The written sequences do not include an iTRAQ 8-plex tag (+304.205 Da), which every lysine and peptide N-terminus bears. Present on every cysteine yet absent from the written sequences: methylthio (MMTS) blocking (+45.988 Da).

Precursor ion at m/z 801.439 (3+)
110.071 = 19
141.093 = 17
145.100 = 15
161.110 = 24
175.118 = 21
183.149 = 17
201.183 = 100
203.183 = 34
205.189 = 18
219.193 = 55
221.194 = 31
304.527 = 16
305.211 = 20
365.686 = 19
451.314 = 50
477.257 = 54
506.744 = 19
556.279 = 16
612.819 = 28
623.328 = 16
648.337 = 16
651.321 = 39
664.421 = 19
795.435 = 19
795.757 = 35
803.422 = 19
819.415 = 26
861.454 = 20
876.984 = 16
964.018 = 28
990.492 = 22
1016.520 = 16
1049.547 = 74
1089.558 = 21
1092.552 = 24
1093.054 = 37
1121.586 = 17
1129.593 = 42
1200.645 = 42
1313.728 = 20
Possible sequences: {"GDSSPLEVIAINDTGGVK + a sodium ion in place of a proton (+21.982 Da) (site open)": "high, 90%"}
Marked peaks:
110.071 = 19 "unknown"
141.093 = 17 "unknown"
145.100 = 15 "unknown"
161.110 = 24 "unknown"
175.118 = 21 "unknown"
183.149 = 17 "unknown"
201.183 = 100 "unknown"
203.183 = 34 "unknown"
205.189 = 18 "unknown"
219.193 = 55 "unknown"
221.194 = 31 "unknown"
304.527 = 16 "unknown"
305.211 = 20 "tag ion"
365.686 = 19 "unknown"
451.314 = 50 "y1"
477.257 = 54 "b2"
506.744 = 19 "unknown"
556.279 = 16 "unknown"
612.819 = 28 "unknown"
623.328 = 16 "a4"
648.337 = 16 "unknown"
651.321 = 39 "b4"
664.421 = 19 "y4"
795.435 = 19 "precursor-H2O+++"
795.757 = 35 "precursor-NH3+++"
803.422 = 19 "unknown"
819.415 = 26 "unknown"
861.454 = 20 "b6"
876.984 = 16 "unknown"
964.018 = 28 "unknown"
990.492 = 22 "b7"
1016.520 = 16 "y7"
1049.547 = 74 "unknown"
1089.558 = 21 "b8"
1092.552 = 24 "unknown"
1093.054 = 37 "unknown"
1121.586 = 17 "unknown"
1129.593 = 42 "y8"
1200.645 = 42 "y9"
1313.728 = 20 "y10"

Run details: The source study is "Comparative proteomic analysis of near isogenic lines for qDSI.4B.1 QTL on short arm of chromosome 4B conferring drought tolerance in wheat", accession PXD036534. The origin of the sample is Triticum aestivum. Sample conditions: strain: near-isogenic line pair qDSI.4B.1-8; material: flag leaf; time: 7 days after anthesis; fraction: 8. The proteins had been digested by trypsin. For these measurements the instrument was Q Exactive HF.